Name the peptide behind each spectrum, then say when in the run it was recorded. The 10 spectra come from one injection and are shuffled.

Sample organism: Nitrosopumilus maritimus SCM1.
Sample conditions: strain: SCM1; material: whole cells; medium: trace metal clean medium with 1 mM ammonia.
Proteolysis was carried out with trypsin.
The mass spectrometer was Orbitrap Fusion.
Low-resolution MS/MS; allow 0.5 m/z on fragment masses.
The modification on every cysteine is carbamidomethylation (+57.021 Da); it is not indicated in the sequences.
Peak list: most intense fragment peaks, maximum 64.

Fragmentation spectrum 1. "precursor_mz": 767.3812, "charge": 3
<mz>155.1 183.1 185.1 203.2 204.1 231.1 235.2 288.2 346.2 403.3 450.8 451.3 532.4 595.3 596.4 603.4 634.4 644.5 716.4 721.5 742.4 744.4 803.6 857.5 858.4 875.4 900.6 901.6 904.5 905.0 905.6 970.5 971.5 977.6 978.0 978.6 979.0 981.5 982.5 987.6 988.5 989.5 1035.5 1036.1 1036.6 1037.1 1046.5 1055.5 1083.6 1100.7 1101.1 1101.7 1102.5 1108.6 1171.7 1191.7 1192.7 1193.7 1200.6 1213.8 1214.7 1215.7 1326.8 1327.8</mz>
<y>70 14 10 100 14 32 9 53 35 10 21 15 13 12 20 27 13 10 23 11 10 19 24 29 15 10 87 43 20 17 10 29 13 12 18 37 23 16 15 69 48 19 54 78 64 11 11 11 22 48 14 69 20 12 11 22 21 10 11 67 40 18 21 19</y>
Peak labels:
288.2 → y2
403.3 → y3
532.4 → y4
603.4 → y5
716.4 → y6
803.6 → y7
900.6 → y8
450.8 → y8++
987.6 → y9
1100.7 → y10
1213.8 → y11
1326.8 → y12
904.5 → y17++
978.0 → y18++
1035.5 → y19++
1101.1 → y20++
231.1 → b2
346.2 → b3
1200.6 → b11
203.2 → a2
901.6 → y8 isotope
988.5 → y9 isotope
1214.7 → y11 isotope
1327.8 → y12 isotope
Best hit: VMDFGDDGHILLSPSLAEDLR (confidence 99%)
tR = 44.1 min

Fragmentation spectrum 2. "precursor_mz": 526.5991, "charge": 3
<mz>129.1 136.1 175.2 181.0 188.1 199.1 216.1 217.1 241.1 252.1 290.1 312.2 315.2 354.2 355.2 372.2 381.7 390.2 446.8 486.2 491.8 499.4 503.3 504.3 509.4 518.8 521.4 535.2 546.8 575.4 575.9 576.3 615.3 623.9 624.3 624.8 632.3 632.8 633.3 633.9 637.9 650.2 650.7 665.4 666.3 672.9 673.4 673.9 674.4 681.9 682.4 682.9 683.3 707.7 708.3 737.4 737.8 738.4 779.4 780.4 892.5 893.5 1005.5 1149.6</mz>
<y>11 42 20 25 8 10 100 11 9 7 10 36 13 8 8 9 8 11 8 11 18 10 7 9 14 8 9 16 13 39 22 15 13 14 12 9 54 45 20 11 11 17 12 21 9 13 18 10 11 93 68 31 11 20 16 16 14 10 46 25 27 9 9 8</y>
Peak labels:
175.2 → y1
312.2 → y2
665.4 → y5
779.4 → y6
390.2 → y6++
892.5 → y7
446.8 → y7++
1005.5 → y8
503.3 → y8++
546.8 → y9++
1149.6 → y10
575.4 → y10++
632.3 → y11++
681.9 → y12++
216.1 → b2
315.2 → b3
486.2 → b5
199.1 → b2-NH3
188.1 → a2
666.3 → y5 isotope
780.4 → y6 isotope
893.5 → y7 isotope
Best hit: SQVNGSLINHSEHR (confidence 99%)
tR = 6.0 min

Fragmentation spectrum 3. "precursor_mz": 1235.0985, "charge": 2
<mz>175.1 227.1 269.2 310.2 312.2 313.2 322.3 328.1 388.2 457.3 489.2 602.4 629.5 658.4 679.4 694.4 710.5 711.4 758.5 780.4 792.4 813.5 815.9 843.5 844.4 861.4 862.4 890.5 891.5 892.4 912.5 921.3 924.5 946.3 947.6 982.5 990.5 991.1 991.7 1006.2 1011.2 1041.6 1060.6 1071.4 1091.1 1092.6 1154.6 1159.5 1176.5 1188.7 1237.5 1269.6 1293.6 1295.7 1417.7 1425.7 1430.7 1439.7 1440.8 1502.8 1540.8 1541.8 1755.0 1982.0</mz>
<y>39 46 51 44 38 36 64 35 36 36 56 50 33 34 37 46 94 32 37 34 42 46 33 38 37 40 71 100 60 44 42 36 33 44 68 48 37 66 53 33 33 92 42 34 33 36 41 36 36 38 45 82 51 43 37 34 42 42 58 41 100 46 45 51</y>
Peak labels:
322.3 → y2
813.5 → y6
912.5 → y7
1041.6 → y8
1154.6 → y9
1269.6 → y10
1439.7 → y12
1540.8 → y13
1755.0 → y15
991.1 → y17++
388.2 → b4
489.2 → b5
175.1 → a2 or y1
1541.8 → y13 isotope
Best hit: SDNATPETITGLDIEVNYVDFR (confidence 99%)
tR = 48.1 min

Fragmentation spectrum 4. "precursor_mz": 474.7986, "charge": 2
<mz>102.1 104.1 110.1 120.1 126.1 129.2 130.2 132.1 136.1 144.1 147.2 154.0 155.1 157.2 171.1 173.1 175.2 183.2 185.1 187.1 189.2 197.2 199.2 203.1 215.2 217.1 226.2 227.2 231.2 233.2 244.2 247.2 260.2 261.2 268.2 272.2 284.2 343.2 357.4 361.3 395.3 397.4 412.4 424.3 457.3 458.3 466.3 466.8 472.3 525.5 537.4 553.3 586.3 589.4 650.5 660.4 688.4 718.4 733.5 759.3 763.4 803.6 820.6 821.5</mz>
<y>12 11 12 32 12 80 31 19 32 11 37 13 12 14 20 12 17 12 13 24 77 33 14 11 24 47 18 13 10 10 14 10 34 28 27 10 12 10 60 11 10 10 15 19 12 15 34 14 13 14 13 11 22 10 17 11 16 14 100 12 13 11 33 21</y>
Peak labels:
147.2 → y1
261.2 → y2
424.3 → y3
537.4 → y4
650.5 → y5
763.4 → y6
820.6 → y7
412.4 → b4
525.5 → b5
688.4 → b6
129.2 → y1-H2O
244.2 → y2-NH3
803.6 → y7-NH3
395.3 → b4-NH3
136.1 → imm(Y)
821.5 → y7 isotope
Best hit: KGLLLYNK (confidence 99%)
tR = 14.9 min

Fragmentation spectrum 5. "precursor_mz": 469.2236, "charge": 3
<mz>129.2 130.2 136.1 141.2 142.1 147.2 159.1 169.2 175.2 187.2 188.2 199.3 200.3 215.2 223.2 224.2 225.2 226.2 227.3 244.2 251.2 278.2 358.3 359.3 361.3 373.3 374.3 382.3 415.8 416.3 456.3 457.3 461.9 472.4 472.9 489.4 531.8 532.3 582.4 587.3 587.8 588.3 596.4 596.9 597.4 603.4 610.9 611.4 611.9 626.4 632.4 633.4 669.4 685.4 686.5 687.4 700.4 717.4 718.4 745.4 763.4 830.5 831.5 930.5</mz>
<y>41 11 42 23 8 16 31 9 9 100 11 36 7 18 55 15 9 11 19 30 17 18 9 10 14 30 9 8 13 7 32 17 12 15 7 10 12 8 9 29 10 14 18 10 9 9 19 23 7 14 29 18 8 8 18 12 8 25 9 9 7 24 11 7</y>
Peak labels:
147.2 → y1
244.2 → y2
358.3 → y3
489.4 → y4
626.4 → y5
763.4 → y6
531.8 → y9++
596.4 → y10++
215.2 → b2
129.2 → y1-H2O
226.2 → y2-H2O
187.2 → a2
Best hit: DVEGIEHHMNPK (confidence 99%)
tR = 9.9 min

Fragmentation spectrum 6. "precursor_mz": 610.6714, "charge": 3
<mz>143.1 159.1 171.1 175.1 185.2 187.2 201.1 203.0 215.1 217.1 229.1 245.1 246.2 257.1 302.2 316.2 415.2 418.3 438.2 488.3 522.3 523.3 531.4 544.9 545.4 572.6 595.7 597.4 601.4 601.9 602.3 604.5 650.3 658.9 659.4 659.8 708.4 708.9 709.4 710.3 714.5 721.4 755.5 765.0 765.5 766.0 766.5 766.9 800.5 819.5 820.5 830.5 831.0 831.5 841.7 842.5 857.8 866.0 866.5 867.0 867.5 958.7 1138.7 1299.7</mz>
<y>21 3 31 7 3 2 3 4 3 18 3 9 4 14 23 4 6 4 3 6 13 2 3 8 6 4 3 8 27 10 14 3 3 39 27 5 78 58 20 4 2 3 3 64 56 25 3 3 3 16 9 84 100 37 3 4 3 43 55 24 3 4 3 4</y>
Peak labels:
175.1 → y1
522.3 → y4
819.5 → y7
488.3 → y8++
544.9 → y9++
658.9 → y11++
708.4 → y12++
765.0 → y13++
830.5 → y14++
866.0 → y15++
171.1 → b2
302.2 → b3
415.2 → b4
418.3 → y3-NH3
143.1 → a2
714.5 → a7
601.4 → y10++ or a6
523.3 → y4 isotope
820.5 → y7 isotope
Best hit: VAMLVDLLRPAESPYR (confidence 99%)
tR = 42.9 min

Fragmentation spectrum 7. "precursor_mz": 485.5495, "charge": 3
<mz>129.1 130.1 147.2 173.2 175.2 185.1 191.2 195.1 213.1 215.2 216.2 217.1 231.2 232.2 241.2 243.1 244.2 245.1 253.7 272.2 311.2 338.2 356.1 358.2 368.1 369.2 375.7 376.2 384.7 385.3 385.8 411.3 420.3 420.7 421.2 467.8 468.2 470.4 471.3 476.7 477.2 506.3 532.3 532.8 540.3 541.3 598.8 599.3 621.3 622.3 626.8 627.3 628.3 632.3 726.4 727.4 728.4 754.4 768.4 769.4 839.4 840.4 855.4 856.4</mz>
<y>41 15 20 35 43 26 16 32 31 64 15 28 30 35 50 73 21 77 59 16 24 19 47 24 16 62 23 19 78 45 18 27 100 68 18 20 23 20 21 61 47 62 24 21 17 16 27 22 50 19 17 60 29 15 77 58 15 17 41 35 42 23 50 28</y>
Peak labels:
175.2 → y1
232.2 → y2
369.2 → y3
506.3 → y4
621.3 → y5
311.2 → y5++
768.4 → y6
384.7 → y6++
839.4 → y7
420.3 → y7++
476.7 → y8++
598.8 → y10++
411.3 → y7-H2O++
467.8 → y8-H2O++
241.2 → b2-H2O
356.1 → b3-H2O
231.2 → a2
622.3 → y5 isotope
840.4 → y7 isotope
Best hit: EEDELAFDHHGR (confidence 99%)
tR = 9.6 min

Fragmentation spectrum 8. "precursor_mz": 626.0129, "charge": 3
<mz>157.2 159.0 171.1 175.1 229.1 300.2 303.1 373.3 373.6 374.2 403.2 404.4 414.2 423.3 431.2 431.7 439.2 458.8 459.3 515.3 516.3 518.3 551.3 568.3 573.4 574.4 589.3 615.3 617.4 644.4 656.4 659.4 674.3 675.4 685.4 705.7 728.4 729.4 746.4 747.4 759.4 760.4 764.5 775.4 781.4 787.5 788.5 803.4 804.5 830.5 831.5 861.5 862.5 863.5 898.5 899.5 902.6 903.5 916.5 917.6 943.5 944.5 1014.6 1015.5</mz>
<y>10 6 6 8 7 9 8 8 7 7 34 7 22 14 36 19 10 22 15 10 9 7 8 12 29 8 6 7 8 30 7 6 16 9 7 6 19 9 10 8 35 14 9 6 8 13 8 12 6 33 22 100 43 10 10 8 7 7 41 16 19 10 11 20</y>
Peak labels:
423.3 → y3
764.5 → y6
861.5 → y7
431.2 → y7++
617.4 → b5
674.3 → b6
787.5 → b7
916.5 → b8
458.8 → b8++
1015.5 → b9
518.3 → y4-H2O
746.4 → y6-H2O
943.5 → y8-NH3
656.4 → b6-H2O
898.5 → b8-H2O
675.4 → b6 isotope
788.5 → b7 isotope
862.5 → y7 isotope
917.6 → b8 isotope
944.5 → y8-NH3 isotope
Best hit: IKDFLGIEVPNNIEFK (confidence 98%)
tR = 44.9 min

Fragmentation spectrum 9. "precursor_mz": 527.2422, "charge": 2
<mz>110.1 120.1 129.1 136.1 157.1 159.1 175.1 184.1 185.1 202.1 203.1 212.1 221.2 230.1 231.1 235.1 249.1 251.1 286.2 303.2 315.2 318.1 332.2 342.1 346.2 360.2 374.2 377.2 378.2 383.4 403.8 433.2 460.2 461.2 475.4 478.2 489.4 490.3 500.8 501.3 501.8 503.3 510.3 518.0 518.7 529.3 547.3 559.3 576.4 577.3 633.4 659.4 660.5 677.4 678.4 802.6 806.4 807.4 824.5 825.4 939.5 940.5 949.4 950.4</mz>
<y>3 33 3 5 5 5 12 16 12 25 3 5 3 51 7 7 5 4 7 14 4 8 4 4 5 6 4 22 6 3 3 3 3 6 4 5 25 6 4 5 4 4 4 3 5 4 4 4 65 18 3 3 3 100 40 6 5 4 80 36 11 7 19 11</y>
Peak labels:
175.1 → y1
303.2 → y2
489.4 → y3
576.4 → y4
677.4 → y5
824.5 → y6
939.5 → y7
230.1 → b2
377.2 → b3
478.2 → b4
157.1 → y1-H2O
286.2 → y2-NH3
559.3 → y4-NH3
659.4 → y5-H2O
806.4 → y6-H2O
212.1 → b2-H2O
360.2 → b3-NH3
460.2 → b4-H2O
547.3 → b5-H2O
202.1 → a2
120.1 → imm(F)
159.1 → imm(W)
378.2 → b3 isotope
490.3 → y3 isotope
577.3 → y4 isotope
678.4 → y5 isotope
825.4 → y6 isotope
940.5 → y7 isotope
Best hit: NDFTSWQR (confidence 99%)
tR = 18.8 min

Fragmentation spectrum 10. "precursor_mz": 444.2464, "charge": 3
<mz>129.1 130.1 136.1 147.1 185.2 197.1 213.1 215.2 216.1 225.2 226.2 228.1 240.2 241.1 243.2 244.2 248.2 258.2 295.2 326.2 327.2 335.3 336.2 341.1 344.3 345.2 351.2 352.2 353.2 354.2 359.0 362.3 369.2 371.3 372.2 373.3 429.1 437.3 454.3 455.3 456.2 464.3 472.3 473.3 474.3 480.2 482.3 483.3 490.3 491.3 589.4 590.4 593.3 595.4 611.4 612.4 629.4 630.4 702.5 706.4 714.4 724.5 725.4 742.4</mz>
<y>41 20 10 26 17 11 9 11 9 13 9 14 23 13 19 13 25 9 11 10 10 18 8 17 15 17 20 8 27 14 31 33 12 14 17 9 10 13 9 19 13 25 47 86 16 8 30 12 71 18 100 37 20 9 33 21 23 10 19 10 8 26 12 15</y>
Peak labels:
147.1 → y1
248.2 → y2
362.3 → y3
490.3 → y4
589.4 → y5
295.2 → y5++
702.5 → y6
258.2 → b2
371.3 → b3
629.4 → b5
742.4 → b6
129.1 → y1-H2O
344.3 → y3-H2O
473.3 → y4-NH3
240.2 → b2-H2O
353.2 → b3-H2O
482.3 → b4-H2O
611.4 → b5-H2O
724.5 → b6-H2O
474.3 → y4-NH3 isotope
491.3 → y4 isotope
590.4 → y5 isotope
630.4 → b5 isotope
725.4 → b6-H2O isotope
Best hit: EKLEELVQNTK (confidence 99%)
tR = 16.7 min